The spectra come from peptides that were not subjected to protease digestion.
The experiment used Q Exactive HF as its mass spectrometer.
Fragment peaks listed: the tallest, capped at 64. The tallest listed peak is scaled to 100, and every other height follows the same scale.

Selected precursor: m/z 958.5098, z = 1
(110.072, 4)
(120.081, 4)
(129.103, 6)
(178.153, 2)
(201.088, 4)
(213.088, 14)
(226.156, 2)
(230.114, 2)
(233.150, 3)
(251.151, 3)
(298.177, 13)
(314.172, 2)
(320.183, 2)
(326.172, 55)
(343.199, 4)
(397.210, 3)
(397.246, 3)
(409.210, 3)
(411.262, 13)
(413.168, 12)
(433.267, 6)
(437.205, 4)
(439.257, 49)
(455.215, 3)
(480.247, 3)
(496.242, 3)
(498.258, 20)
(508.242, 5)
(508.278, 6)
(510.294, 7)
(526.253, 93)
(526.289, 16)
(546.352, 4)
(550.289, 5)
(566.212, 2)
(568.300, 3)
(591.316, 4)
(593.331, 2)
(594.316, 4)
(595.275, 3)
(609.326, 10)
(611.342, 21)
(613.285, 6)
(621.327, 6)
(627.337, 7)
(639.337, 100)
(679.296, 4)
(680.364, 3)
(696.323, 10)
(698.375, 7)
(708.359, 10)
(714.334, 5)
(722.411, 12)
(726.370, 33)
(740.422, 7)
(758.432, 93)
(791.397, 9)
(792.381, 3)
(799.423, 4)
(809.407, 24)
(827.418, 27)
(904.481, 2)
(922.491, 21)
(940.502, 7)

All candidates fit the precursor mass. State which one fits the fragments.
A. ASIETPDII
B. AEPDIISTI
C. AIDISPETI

B = AEPDIISTI. Matching b and y ions: 2 for A, 11 for B and 3 for C.

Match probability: 99%
What each peak is: 639.337 [b(6)], 526.253 [b(5)], 758.432 [y(7)], 326.172 [int. PDI], 439.257 [int. PDII], 726.370 [b(7)], 827.418 [b(8)], 809.407 [b(8)-H2O], 611.342 [a(6)], 498.258 [a(5)], 526.289 [int. PDIIS], 213.088 [int. PD], 413.168 [b(4)], 708.359 [b(7)-H2O], 698.375 [a(7)], 940.502 [precursor-H2O], 627.337 [int. PDIIST], 740.422 [y(7)-H2O], 621.327 [b(6)-H2O], 433.267 [y(4)], 508.242 [b(5)-H2O], 799.423 [a(8)], 201.088 [b(2)], 546.352 [y(5)], 455.215 [int. EPDI], 233.150 [y(2)], 320.183 [y(3)]